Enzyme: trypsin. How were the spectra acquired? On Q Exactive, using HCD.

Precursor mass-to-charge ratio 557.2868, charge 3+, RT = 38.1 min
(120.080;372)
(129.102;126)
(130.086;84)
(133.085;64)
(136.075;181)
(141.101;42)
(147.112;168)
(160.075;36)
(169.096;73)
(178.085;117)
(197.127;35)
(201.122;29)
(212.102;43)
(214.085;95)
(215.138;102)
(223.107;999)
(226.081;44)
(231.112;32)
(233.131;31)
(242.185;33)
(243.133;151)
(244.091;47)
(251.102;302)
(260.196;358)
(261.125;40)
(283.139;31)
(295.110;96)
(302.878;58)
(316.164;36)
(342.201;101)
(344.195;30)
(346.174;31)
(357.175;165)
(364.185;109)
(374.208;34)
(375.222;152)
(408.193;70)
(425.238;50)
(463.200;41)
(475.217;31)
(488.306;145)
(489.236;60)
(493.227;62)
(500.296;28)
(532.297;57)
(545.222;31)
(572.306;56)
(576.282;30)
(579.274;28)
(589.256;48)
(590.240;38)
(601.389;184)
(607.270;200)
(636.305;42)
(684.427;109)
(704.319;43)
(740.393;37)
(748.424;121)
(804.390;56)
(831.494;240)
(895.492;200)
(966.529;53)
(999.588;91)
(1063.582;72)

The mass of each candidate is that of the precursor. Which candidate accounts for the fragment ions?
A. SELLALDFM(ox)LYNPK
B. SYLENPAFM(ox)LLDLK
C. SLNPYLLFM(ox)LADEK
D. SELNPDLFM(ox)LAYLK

The answer is SYLENPAFM(ox)LLDLK, option B. Matches among the b and y ions: 1 for A, 15 for B, 2 for C and 2 for D.

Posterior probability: 0.99
Identified fragments: y1+ (147.112), y2+ (260.196), y3+ (375.222), y4+ (488.306), y5+ (601.389), y6+ (748.424), y7+ (895.492), y8+ (966.529), y9+ (1063.582), y9++ (532.297), b2+ (251.102), b3+ (364.185), b4+ (493.227), b5+ (607.270), b6+ (704.319), y1-H2O+ (129.102), y1-NH3+ (130.086), y2-H2O+ (242.185), y6-CH4SO+ (684.427), y7-CH4SO+ (831.494), y9-CH4SO+ (999.588), y9-CH4SO++ (500.296), b3-H2O+ (346.174), b4-H2O+ (475.217), b5-H2O+ (589.256), b5-NH3+ (590.240), a2+ (223.107), a5+ (579.274), internal-PA-CO (141.101), internal-PA (169.096), internal-NP (212.102), internal-LE-CO (215.138), internal-EN-H2O (226.081), internal-M(ox)L-CO (233.131), internal-LE (243.133), internal-EN (244.091), internal-M(ox)L (261.125), internal-NPA (283.139), internal-FM(ox) (295.110), internal-PAF (316.164), internal-LLD (342.201), internal-LEN (357.175), internal-M(ox)LL (374.208), internal-FM(ox)L (408.193), internal-PAFM(ox) (463.200), internal-M(ox)LLD (489.236), internal-PAFM(ox)L (576.282), imm F (120.080), imm Y (136.075)